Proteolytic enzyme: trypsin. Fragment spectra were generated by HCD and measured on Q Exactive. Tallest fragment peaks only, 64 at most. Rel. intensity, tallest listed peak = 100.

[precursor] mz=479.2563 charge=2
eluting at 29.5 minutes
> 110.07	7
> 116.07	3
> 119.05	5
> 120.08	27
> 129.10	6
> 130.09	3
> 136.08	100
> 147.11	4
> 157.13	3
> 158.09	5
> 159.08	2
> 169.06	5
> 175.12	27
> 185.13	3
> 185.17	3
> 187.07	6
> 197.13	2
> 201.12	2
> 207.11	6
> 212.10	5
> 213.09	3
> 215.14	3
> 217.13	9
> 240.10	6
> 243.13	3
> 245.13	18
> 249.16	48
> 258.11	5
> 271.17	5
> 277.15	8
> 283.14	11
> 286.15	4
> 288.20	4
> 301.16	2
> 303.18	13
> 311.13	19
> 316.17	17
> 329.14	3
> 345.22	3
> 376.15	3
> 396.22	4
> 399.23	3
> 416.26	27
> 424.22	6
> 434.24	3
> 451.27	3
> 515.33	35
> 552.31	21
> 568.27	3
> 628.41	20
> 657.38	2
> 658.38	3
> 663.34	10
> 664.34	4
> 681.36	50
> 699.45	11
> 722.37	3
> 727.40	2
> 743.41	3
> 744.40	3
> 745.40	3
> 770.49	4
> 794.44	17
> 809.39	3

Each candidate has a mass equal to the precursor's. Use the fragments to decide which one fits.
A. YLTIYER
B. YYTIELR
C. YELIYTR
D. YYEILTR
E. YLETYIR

Best fit: E
Matched fragment ions of the b and y series: 4 for A, 3 for B, 3 for C, 2 for D and 7 for E.

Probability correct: 99%
Fragment matches:
immonium Y 136.08
y(1)-NH3 158.09
y(1) 175.12
internal LE-CO 215.14
internal LE 243.13
a(2) 249.16
y(2)-NH3 271.17
b(2) 277.15
y(2) 288.20
y(3)-NH3 434.24
y(3) 451.27
y(4) 552.31
y(5)-H2O 663.34
y(5) 681.36
y(6) 794.44